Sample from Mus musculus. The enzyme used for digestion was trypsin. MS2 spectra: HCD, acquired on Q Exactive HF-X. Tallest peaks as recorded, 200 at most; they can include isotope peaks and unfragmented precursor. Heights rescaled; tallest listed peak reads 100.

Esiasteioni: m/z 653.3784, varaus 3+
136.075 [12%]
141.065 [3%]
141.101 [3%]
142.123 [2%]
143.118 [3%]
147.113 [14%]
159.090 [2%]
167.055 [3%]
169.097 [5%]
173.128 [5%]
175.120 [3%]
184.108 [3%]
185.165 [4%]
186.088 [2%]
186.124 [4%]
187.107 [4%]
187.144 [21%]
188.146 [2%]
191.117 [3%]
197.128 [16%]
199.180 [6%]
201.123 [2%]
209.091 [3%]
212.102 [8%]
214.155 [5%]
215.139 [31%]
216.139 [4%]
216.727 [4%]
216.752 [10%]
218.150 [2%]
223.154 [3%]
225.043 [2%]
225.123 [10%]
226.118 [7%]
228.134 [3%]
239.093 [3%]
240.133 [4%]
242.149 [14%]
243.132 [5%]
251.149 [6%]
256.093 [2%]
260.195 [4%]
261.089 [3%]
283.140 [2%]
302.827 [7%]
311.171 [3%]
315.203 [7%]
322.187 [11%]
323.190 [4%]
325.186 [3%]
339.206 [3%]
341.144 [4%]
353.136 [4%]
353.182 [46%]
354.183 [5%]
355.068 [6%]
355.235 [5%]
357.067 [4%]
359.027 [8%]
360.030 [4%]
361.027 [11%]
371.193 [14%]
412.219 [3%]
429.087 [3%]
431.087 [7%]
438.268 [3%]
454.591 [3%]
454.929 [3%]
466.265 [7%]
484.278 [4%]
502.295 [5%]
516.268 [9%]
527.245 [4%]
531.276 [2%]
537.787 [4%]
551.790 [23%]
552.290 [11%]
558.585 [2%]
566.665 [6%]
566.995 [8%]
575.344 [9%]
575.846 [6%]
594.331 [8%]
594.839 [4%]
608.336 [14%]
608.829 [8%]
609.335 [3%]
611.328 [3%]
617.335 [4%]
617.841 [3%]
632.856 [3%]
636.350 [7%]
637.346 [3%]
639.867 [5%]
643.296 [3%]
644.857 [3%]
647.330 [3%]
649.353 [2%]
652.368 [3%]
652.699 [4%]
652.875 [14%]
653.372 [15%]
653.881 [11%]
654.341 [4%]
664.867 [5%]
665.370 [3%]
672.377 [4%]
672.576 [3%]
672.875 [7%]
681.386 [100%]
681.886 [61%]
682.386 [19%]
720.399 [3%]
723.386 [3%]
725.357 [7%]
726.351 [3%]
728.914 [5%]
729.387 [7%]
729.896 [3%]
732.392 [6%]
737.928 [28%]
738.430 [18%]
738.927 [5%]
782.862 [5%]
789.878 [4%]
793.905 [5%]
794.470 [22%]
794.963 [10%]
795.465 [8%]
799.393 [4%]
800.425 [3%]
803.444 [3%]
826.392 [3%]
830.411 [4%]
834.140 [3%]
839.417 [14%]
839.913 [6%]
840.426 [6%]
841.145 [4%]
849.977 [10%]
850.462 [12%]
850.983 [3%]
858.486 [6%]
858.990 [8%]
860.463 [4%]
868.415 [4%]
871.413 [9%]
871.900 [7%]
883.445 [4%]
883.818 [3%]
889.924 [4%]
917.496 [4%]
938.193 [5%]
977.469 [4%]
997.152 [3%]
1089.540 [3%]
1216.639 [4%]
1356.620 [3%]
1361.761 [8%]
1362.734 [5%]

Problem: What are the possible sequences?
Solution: ELQLIPDQLRHLGNAIK - 99%

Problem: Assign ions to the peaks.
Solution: y1 (147.113) | NA internal (186.088) | LQ-28 internal (214.155) | a2 (215.139) | HL-28 internal (223.154) | b2-18 (225.123) | LQ internal (242.149) | b2 (243.132) | HL internal (251.149) | y2 (260.195) | PDQ internal (341.144) | b3-18 (353.182) | b3-18 isotope (354.183) | LQL internal (355.235) | b3 (371.193) | b4-18 (466.265) | b4 (484.278) | y5 (502.295) | y10^2 (575.344) | y10^2 isotope (575.846) | y11^2 (632.856) | p^3 (653.372) | b11^2 (672.377) | y12-17^2 (672.875) | y12^2 (681.386) | y12^2 isotope (681.886) | y12^2 2nd isotope (682.386) | b12-17^2 (720.399) | b12^2 (728.914) | y13^2 (737.928) | y13^2 isotope (738.430) | y13^2 2nd isotope (738.927) | y14^2 (794.470) | b15^2 (849.977) | y15^2 (858.486) | y15^2 isotope (858.990) | y12 (1361.761)

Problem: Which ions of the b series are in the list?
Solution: b2, b3, b4, b11, b12 and b15.

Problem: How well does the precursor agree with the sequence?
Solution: Taking 653.3776 as the calculated m/z, the error equals +1.3 ppm.

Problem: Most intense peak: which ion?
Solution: Peak m/z 681.386 -> y12^2: the last 12 residues (PDQLRHLGNAIK), charge 2+.